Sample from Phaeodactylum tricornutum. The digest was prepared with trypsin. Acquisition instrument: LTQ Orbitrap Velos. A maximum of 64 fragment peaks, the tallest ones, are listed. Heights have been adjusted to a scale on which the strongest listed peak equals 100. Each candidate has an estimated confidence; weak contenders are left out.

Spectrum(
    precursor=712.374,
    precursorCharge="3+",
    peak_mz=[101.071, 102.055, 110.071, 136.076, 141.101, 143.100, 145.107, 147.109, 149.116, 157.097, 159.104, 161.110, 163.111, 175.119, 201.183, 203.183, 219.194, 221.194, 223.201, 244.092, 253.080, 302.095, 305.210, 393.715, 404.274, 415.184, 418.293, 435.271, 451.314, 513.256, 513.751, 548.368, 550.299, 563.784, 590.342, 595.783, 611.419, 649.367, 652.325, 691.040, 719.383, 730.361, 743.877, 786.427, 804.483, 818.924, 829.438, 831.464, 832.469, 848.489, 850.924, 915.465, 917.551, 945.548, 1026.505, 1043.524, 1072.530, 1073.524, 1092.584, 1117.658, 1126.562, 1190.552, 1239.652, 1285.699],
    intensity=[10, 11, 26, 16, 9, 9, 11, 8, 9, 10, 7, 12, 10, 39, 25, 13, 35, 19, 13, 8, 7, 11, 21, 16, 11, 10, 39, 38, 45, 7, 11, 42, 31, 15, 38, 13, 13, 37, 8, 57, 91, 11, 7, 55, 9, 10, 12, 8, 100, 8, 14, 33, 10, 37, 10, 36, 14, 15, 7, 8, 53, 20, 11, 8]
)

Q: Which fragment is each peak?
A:
  175.12 y1+ +R
  435.27 y3+ +FL
  550.30 y4+ +D
  649.37 y5+ +V
  786.43 y6+ +H
  393.72 y6++
  915.47 y7+ +E
  1043.52 y8+ +Q
  1190.55 y9+ +M(+15.99)
  595.78 y9++
  652.33 y10++ +I
  418.29 b1+ +(+304.21)-I
  590.34 b3+ +GD
  719.38 b4+ +E
  832.47 b5+ +L
  945.55 b6+ +I
  1092.58 b7+ +M(+15.99)
  743.88 b10++ +QEH
  850.92 b12++ +VD
  1026.51 y8-NH3+
  513.26 y8-H2O++
  513.75 y8-NH3++
  1126.56 y9-CH4SO+
  563.78 y9-CH4SO++
  1239.65 y10-CH4SO+
  691.04 precursor-CH4SO+++
  302.10 internal GDE
  415.18 internal GDEL
  101.07 Q immonium
  102.06 E immonium
  110.07 H immonium
  305.21 cleaved tag

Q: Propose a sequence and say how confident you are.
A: (+304.21)-IGDELIM(+15.99)QEHVDFLR
Assignment confidence: 99%
Could also be: n/a